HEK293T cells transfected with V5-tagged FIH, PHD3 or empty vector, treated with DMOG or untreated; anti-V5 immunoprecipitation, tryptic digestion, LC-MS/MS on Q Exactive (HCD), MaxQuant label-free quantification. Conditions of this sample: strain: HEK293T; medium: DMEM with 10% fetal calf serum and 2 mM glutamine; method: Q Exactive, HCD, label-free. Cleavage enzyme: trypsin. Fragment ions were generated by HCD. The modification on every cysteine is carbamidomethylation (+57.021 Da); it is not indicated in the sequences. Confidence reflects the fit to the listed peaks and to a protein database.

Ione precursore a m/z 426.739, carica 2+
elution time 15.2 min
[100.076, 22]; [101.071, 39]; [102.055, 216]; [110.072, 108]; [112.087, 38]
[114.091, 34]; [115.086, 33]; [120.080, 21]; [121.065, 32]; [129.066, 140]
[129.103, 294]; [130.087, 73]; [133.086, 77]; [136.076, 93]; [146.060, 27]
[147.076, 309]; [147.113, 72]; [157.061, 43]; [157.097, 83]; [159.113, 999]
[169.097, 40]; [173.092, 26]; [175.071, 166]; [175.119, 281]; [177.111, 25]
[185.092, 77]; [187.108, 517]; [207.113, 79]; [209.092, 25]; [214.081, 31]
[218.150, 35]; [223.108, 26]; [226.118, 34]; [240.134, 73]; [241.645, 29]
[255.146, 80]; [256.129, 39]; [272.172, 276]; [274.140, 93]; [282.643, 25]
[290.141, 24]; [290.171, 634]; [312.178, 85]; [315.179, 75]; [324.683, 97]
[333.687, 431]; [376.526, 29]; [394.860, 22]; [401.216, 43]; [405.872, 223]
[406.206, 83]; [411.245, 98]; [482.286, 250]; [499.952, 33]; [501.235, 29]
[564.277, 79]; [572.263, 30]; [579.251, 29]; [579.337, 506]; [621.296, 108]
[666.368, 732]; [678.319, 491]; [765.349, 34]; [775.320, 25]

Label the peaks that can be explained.
y1 +R 175.119, y2 +H 312.178, y3 +V 411.245, y4 +A 482.286, y4^2 241.645, y5 +P 579.337, y5^2 290.171, y6 +S 666.368, y6^2 333.687, b2 +SV 187.108, b3 +S 274.140, y6-H2O^2 324.683, b2-H2O 169.097, b3-H2O 256.129, a2 159.113, internal SP-CO 157.097, internal SP 185.092, imm(H) 110.072, imm(R-NH3) 112.087

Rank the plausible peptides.
SVSPAVHR (prob. 0.99)

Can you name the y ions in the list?
y1, y2, y3, y4, y5 and y6.

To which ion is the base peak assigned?
What appears at m/z 159.113 is a2, namely the first 2 residues (SV), charge 1+, minus CO.

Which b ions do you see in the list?
b2 and b3.